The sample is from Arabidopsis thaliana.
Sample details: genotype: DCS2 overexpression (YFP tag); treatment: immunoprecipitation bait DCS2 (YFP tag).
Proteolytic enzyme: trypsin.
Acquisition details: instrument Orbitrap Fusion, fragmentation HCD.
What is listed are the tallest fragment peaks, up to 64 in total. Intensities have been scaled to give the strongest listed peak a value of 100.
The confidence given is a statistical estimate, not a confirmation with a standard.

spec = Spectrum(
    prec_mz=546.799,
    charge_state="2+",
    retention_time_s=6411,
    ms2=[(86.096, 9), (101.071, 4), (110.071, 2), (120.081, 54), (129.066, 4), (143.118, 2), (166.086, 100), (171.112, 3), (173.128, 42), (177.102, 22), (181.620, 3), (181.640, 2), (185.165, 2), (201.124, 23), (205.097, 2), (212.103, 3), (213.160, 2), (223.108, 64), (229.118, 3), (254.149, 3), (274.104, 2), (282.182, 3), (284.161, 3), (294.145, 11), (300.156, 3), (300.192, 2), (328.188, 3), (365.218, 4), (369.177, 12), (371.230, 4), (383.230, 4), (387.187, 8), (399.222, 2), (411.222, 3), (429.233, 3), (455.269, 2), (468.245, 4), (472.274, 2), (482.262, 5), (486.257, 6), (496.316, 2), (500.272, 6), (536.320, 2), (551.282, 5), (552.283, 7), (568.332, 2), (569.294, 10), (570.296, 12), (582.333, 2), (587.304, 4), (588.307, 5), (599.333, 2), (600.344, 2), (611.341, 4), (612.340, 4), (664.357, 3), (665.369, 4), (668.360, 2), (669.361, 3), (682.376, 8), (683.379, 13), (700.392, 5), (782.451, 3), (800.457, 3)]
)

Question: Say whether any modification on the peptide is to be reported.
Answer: Modifications to report: none.

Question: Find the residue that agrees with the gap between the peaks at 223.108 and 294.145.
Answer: Spacing 71.037 -> alanine (A), residue mass 71.037.

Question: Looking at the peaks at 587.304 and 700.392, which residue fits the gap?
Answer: Spacing 113.088 -> leucine or isoleucine (L/I), residue mass 113.084.

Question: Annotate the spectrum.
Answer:
* 166.086 = y1 +F
* 223.108 = y2 +G
* 294.145 = y3 +A
* 201.124 = b2 +TV
* 429.233 = b4 +ID
* 500.272 = b5 +A
* 587.304 = b6 +S
* 700.392 = b7 +L
* 205.097 = y2-H2O
* 411.222 = b4-H2O
* 482.262 = b5-H2O
* 569.294 = b6-H2O
* 682.376 = b7-H2O
* 173.128 = a2
* 472.274 = a5
* 101.071 = internal AG-CO
* 129.066 = internal AG
* 143.118 = internal VA-CO
* 171.112 = internal VA
* 185.165 = internal VI-CO
* 213.160 = internal VI
* 229.118 = internal ID
* 274.104 = internal DAS
* 282.182 = internal SLV-H2O
* 300.156 = internal IDA
* 300.192 = internal SLV
* 328.188 = internal VID
* 371.230 = internal ASLV
* 387.187 = internal IDAS
* 399.222 = internal VIDA
* 86.096 = imm(L/I)
* 120.081 = imm(F)

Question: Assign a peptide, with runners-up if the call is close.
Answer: TVIDASLVAGF (confidence 99%)

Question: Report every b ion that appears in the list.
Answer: b2, b4, b5, b6 and b7.